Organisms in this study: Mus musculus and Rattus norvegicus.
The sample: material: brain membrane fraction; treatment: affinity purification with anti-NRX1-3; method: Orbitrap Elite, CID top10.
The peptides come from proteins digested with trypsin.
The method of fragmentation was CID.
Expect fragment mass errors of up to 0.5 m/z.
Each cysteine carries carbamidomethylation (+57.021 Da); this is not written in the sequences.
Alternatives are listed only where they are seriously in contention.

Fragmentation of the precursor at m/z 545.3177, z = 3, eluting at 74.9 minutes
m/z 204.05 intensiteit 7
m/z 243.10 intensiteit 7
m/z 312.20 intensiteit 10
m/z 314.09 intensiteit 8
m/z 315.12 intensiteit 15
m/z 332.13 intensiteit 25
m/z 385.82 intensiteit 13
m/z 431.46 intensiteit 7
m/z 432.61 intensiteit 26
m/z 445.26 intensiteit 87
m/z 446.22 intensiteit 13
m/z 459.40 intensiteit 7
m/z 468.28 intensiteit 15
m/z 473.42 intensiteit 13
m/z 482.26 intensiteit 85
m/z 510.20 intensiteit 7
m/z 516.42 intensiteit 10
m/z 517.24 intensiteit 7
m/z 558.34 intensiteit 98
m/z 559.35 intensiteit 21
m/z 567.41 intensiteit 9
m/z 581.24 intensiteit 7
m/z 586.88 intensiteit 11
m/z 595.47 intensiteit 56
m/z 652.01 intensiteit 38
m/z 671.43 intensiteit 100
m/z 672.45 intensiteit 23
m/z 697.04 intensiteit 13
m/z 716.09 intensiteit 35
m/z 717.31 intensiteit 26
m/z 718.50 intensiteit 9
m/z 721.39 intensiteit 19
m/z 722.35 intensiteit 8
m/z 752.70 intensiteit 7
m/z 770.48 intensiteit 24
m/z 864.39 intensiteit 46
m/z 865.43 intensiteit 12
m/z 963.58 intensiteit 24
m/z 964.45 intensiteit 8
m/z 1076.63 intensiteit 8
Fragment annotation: 204.05 -> y2, 332.13 -> y3, 445.26 -> y4, 558.34 -> y5, 671.43 -> y6, 770.48 -> y7, 385.82 -> y7++, 459.40 -> y8++, 243.10 -> b2, 864.39 -> b7, 432.61 -> b7++, 963.58 -> b8, 482.26 -> b8++, 1076.63 -> b9, 595.47 -> b10++, 652.01 -> b11++, 716.09 -> b12++, 314.09 -> y3-H2O, 315.12 -> y3-NH3, 473.42 -> b8-H2O++, 312.20 -> a3, 446.22 -> y4 iso1, 559.35 -> y5 iso1, 672.45 -> y6 iso1, 865.43 -> b7 iso1, 964.45 -> b8 iso1
What it could be:
1. NKPVDYFVLILQGK: 99%
Precursor error: +4.5 ppm; Share of listed intensity explained: 84%; Bond coverage: 8 of 13; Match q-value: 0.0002